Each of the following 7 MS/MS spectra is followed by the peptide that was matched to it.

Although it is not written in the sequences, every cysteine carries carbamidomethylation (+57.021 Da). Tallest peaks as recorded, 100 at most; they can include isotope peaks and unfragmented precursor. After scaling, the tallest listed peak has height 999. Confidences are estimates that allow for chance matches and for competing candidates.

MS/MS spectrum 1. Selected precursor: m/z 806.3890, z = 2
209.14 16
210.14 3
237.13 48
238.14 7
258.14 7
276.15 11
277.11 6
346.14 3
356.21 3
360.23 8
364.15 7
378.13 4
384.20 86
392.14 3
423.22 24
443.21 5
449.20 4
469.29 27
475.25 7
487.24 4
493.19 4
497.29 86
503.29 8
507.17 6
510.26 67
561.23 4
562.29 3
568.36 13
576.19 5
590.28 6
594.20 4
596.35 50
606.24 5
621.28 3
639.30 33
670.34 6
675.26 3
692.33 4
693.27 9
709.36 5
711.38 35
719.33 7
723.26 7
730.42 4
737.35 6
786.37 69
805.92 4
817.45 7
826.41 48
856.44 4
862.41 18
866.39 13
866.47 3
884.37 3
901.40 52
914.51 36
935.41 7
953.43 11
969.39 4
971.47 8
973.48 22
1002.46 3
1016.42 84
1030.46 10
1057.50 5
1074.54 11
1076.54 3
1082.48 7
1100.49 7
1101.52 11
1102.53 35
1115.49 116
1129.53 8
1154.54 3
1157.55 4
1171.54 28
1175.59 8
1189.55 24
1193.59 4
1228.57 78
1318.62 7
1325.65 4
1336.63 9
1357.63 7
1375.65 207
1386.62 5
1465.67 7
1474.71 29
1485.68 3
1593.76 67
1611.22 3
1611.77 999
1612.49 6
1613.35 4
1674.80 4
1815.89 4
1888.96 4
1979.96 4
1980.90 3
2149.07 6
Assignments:
- y2 +EK, 276.15
- y3 +F, 423.22
- y4 +S, 510.26
- y5 +E, 639.30
- y6 +F, 786.37
- y7 +D, 901.40
- y8 +D, 1016.42
- y9 +V, 1115.49
- y10 +I, 1228.57
- y11 +F, 1375.65
- y12 +V, 1474.71
- b2 +HV, 237.13
- b3 +F, 384.20
- b4 +I, 497.29
- b5 +V, 596.35
- b6 +D, 711.38
- b7 +D, 826.41
- b8 +F, 973.48
- b8^2, 487.24
- b9 +E, 1102.53
- b10 +S, 1189.55
- b11 +F, 1336.63
- b12 +E, 1465.67
- y2-H2O, 258.14
- y5-H2O, 621.28
- y7-NH3, 884.37
- y11-H2O, 1357.63
- b10-H2O, 1171.54
- b11-H2O, 1318.62
- a2, 209.14
- a3, 356.21
- a4, 469.29
- a5, 568.36
- precursor, 1611.77
- int(VFI), 360.23
- int(FES), 364.15
- int(DDF), 378.13
- int(IVDD), 443.21
- int(ESFE), 493.19
- int(DDFE), 507.17
- a2+i, 210.14
- b2+i, 238.14
Best match: HVFIVDDFESFEK - 0.99
Formula: C76H106N16O23; Source protein: Collagen alpha-1(XII) chain (COL12A1, Q99715); Position in protein: 2479-2491; Precursor neutral mass: 1610.763 Da

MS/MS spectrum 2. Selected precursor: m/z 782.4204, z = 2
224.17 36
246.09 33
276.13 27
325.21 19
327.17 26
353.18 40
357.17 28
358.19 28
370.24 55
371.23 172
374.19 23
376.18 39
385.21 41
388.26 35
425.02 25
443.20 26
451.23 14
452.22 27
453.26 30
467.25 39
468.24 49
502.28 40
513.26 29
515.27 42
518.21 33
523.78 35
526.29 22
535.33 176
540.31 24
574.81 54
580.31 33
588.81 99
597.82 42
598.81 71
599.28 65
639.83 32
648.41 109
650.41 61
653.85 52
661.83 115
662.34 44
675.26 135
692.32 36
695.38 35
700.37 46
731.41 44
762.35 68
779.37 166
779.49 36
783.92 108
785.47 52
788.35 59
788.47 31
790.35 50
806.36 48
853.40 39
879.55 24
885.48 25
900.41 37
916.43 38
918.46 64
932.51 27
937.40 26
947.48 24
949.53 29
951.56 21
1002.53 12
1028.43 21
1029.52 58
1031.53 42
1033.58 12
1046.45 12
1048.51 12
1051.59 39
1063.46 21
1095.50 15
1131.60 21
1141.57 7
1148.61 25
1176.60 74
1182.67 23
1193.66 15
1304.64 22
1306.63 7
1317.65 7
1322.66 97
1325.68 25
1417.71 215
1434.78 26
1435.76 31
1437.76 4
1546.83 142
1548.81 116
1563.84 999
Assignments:
- y3 +QLK, 388.26
- y4 +F, 535.33
- y5 +L, 648.41
- y6 +H, 785.47
- y10, 1322.66
- y10^2, 661.83
- y11 +L, 1435.76
- b3 +KLE, 371.23
- b6 +NMY, 779.37
- b7 +H, 916.43
- b8 +L, 1029.52
- b8^2, 515.27
- b9 +F, 1176.60
- b9^2, 588.81
- b10 +Q, 1304.64
- b11 +L, 1417.71
- b2-H2O, 224.17
- b4-H2O, 467.25
- b4-NH3, 468.24
- b5-NH3, 599.28
- b6-NH3, 762.35
- b11-H2O^2, 700.37
- precursor, 1563.84
Best match: KLENMYHLFQLK - 0.99
Formula: C73H114N18O18S; Source protein: Spectrin beta chain, erythrocytic (SPTB, P11277); Position in protein: 1685-1696; Precursor neutral mass: 1562.826 Da

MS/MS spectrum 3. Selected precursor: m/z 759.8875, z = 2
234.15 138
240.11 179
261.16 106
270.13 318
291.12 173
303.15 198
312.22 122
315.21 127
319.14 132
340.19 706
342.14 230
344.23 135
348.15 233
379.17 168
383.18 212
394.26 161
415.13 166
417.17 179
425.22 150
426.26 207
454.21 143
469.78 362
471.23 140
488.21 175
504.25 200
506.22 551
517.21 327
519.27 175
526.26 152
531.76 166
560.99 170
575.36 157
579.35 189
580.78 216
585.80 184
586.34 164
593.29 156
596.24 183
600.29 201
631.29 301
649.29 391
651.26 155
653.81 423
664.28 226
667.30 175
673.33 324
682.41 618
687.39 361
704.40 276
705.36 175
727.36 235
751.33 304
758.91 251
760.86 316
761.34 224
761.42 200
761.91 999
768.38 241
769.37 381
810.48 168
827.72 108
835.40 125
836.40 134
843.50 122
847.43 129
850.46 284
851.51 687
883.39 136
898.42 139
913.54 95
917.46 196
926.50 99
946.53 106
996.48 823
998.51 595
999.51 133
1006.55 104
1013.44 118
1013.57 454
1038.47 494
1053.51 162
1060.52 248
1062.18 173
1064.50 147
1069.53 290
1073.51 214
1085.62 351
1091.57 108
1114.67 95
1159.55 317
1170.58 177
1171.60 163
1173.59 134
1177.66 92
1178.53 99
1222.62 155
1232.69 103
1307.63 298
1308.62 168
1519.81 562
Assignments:
- y2 +SK, 234.15
- y6, 768.38
- y7 +D, 883.39
- y8 +L, 996.48
- y9 +Y, 1159.55
- y10^2 +F, 653.81
- y6-NH3, 751.33
Best match: VIFYLDSYHFSK - 0.90
Formula: C75H103N15O19; Source protein: Phosphatidylinositol 3,4,5-trisphosphate-dependent Rac exchanger 1 protein (PREX1, Q8TCU6); Position in protein: 1439-1450; Precursor neutral mass: 1517.760 Da

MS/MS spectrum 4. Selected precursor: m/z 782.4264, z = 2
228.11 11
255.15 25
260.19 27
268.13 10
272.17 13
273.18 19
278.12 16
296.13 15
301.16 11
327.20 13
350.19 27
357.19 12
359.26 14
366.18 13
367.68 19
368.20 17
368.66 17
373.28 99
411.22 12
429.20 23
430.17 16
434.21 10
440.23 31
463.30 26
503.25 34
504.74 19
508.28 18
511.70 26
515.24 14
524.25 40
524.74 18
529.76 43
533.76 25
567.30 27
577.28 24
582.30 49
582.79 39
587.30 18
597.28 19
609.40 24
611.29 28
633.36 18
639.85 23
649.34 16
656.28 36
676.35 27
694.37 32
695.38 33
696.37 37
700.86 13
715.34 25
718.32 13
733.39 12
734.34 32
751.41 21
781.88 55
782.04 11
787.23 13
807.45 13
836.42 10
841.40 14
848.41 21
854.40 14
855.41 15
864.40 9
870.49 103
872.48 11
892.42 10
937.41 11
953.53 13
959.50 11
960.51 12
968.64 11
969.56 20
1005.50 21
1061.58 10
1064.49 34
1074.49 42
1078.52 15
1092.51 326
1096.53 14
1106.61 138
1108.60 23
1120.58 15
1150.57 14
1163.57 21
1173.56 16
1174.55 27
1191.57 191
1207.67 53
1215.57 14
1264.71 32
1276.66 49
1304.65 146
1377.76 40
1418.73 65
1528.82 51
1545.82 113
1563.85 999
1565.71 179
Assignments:
- y2 +LK, 260.19
- y3 +I, 373.28
- y5 +HV, 609.40
- y7 +CT, 870.49
- y8 +V, 969.56
- y9 +H, 1106.61
- y10 +T, 1207.67
- y12 +LG, 1377.76
- b3 +WLG, 357.19
- b6 +THV, 694.37
- b7 +C, 854.40
- b9 +TH, 1092.51
- b10 +V, 1191.57
- b11 +I, 1304.65
- b4-H2O, 440.23
- b5-H2O, 577.28
- b6-H2O, 676.35
- b9-H2O, 1074.49
- b10-H2O, 1173.56
- a2, 272.17
- a11, 1276.66
- precursor, 1563.85
- int(HVIL), 463.30
- b7+i, 855.41
Best match: WLGTHVCTHVILK - 0.99
Formula: C72H114N20O17S; Source protein: Lysosomal acid lipase/cholesteryl ester hydrolase (LIPA, P38571); Position in protein: 242-254; Precursor neutral mass: 1562.838 Da

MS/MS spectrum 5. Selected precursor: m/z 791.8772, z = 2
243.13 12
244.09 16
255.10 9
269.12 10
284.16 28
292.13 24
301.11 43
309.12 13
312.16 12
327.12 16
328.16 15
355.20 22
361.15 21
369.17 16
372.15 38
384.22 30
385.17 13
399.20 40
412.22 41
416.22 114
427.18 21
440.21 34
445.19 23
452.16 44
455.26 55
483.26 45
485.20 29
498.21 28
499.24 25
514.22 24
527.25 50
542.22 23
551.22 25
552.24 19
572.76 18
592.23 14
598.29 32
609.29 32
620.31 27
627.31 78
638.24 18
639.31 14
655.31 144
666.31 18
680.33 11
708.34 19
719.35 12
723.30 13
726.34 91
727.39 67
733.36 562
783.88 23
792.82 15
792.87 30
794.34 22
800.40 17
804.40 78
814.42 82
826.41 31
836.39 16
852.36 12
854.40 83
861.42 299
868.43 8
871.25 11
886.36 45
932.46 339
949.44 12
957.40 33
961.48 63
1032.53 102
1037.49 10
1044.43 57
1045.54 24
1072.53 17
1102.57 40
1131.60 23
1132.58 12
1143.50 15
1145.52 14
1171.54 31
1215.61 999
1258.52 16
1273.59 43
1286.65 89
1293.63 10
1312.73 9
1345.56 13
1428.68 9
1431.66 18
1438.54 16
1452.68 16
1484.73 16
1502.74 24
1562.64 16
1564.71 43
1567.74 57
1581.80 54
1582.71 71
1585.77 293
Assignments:
- y7, 727.39
- y8 +S, 814.42
- y9 +F, 961.48
- y10 +A, 1032.53
- y11 +V, 1131.60
- b2 +YQ, 292.13
- b3 +C, 452.16
- b4 +V, 551.22
- y8-NH3^2, 399.20
- y12-H2O, 1273.59
Best match: YQCVAFSPAGQQAR - 0.90
Formula: C68H103N21O21S; Source protein: Hemicentin-2 (HMCN2, Q8NDA2); Position in protein: 1508-1521; Precursor neutral mass: 1581.740 Da

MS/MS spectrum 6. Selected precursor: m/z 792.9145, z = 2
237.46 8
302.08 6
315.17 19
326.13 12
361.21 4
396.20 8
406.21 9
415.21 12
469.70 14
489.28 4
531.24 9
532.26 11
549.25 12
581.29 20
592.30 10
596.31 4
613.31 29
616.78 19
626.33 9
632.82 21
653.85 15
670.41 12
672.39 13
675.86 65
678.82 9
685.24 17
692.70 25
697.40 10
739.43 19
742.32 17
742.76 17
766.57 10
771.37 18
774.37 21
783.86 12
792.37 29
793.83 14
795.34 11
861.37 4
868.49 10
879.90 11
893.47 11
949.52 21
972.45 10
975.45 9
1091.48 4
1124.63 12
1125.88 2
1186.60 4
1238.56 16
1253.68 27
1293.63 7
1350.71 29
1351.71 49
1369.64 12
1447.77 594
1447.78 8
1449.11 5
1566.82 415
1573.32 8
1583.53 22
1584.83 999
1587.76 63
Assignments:
- y3 +VSR, 361.21
- y4 +Q, 489.28
- y5 +H, 626.33
- y6 +I, 739.43
- y10, 1124.63
- y11 +E, 1253.68
- y12 +P, 1350.71
- y12^2, 675.86
- y13 +P, 1447.77
- b5, 532.26
- y8-NH3, 949.52
- b12-NH3^2, 653.85
- precursor, 1584.83
- int(SVQ), 315.17
- int(PPEASV), 581.29
Best match: HPPEASVQIHQVSR - 0.90
Formula: C68H109N23O21; Source protein: Latent-transforming growth factor beta-binding protein 1 (LTBP1, Q14766); Position in protein: 489-502; Precursor neutral mass: 1583.814 Da

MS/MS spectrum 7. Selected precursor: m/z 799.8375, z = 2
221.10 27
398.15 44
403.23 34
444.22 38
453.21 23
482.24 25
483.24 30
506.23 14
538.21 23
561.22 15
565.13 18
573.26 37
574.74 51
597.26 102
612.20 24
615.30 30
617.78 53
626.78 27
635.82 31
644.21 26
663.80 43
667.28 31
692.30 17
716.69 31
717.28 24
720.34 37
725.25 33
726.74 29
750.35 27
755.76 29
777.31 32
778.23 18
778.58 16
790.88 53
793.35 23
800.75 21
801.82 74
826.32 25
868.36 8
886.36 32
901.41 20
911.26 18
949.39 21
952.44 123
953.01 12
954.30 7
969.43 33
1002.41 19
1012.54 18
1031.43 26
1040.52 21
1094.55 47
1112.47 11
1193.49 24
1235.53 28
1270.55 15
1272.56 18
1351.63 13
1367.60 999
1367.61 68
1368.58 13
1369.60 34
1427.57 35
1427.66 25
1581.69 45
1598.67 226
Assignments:
- y4, 482.24
- y5 +D, 597.26
- y8 +QNL, 952.44
- y9 +C, 1112.47
- y11 +GT, 1270.55
- y12 +P, 1367.60
- b9, 1002.41
- y11-H2O^2, 626.78
- precursor, 1598.67
Best match: CAPGTCQNLDGSYR - 0.90
Formula: C63H99N21O24S2; Source protein: Fibrillin-1 (FBN1, P35555); Position in protein: 1984-1997; Precursor neutral mass: 1597.660 Da

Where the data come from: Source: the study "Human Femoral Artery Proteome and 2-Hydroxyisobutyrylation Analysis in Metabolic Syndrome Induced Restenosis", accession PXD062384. Sample source (organism): Homo sapiens. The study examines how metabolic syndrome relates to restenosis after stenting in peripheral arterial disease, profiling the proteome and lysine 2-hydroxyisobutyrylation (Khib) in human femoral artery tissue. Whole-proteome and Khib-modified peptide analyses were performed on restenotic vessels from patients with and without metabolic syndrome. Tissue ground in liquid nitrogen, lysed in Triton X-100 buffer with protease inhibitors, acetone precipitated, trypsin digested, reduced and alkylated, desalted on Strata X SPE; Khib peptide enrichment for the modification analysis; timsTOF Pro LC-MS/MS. Protease: trypsin. Instrument for these spectra: timsTOF Pro. Charge deconvolution was applied to those fragments whose charge was readable.